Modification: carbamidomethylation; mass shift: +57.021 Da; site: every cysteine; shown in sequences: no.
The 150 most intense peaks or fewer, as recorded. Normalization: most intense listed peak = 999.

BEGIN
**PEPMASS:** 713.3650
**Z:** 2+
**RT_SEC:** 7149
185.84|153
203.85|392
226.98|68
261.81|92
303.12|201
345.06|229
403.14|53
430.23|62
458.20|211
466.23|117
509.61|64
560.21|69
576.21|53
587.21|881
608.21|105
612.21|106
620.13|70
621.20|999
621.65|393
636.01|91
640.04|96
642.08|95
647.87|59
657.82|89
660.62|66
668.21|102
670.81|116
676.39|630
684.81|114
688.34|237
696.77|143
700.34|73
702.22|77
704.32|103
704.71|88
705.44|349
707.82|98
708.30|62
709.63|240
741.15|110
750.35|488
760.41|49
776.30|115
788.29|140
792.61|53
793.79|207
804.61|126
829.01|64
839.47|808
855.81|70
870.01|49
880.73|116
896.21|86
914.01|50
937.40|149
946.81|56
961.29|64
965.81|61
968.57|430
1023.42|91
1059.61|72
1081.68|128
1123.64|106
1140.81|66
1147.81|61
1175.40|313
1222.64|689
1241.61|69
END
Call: ALCIEYPLYVGK
Match probability: 0.99
Mods: only the fixed ones
Molecular formula: C67H104N14O18S
Precursor error: -15.4 ppm
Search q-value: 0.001
Protein match: Serine hydroxymethyltransferase (glyA, K0NLA9)
Protein positions: 399-410
Order not shown by the fragments: A1-L2, P7-L8, G11-K12
Labelled peaks: 303.12 is y3; 345.06 is b3; 430.23 is a4; 458.20 is b4; 466.23 is y4; 587.21 is b5; 621.20 is y10++; 676.39 is y6; 704.32 is prec-H2O++; 750.35 is b6; 839.47 is y7; 968.57 is y8; 1081.68 is y9; 1123.64 is b9; 1222.64 is b10; 1241.61 is y10

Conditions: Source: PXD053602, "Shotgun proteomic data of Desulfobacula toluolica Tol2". organism=Desulfobacula toluolica Tol2. The study compares proteomes of the sulfate-reducing bacterium Desulfobacula toluolica Tol2 grown on different organic substrates, as part of a comparative proteogenomic analysis of six Desulfobacteraceae members. Soluble proteins were analysed by gel-free shotgun proteomics for each substrate condition. Conditions of this sample: strain: Tol2; material: cells. Enzyme: trypsin. Acquired on Bruker Daltonics amaZon series. Low-resolution MS/MS; allow 0.5 m/z on fragment masses.